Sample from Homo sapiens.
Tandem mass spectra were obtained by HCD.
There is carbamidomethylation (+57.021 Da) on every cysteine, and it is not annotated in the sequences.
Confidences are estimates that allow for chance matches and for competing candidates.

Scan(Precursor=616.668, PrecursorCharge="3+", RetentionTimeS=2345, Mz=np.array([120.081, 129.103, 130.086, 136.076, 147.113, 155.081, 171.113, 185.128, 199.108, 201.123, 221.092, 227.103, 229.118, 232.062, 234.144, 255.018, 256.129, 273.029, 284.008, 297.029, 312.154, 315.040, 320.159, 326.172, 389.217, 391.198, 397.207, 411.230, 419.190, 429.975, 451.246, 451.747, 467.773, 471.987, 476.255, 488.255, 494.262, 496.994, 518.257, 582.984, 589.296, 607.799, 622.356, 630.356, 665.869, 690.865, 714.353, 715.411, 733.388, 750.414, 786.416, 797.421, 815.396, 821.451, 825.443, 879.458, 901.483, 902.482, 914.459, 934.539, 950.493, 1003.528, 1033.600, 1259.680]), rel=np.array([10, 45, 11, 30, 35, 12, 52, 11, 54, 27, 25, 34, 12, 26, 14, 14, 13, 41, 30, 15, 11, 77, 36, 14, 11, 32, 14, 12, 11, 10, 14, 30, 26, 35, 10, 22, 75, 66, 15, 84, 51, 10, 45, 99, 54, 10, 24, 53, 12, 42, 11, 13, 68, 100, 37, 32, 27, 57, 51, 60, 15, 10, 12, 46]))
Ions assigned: y1 +K at 147.113, y2 +S at 234.144, y3 +Y at 397.207, y4 +P at 494.262, y5 +K at 622.356, y6 +Q at 750.414, y7 +A at 821.451, y7^2 at 411.230, y8 +L at 934.539, y8^2 at 467.773, y9 +V at 1033.600, y11 +PE at 1259.680, y11^2 at 630.356, y12^2 +A at 665.869, y13^2 +V at 715.411, y15^2 +GY at 825.443, y16^3 +P at 582.984, b2 +TP at 199.108, b3 +G at 256.129, b4 +Y at 419.190, b5 +V at 518.257, b6 +A at 589.296, b8 +PE at 815.396, b9 +V at 914.459, y1-18 at 129.103, y1-17 at 130.086, y4-18 at 476.255, y6-17 at 733.388, a2 at 171.113, a4 at 391.198, int PG at 155.081, int LA at 185.128, int EV-28 at 201.123, int GY at 221.092, int PE at 227.103, int EV at 229.118, int GYV at 320.159, int PEV at 326.172, int KPY at 389.217, imm(Y) at 136.076
Match: TPGYVAPEVLAQKPYSK
How sure: 99%
Modifications: none
Calculated mass: 1846.9829 Da
Intensity explained: 70%
Bonds covered: 15 of 16
Neutral mass: 1846.982 Da
Residues the ladder does not order: P7-E8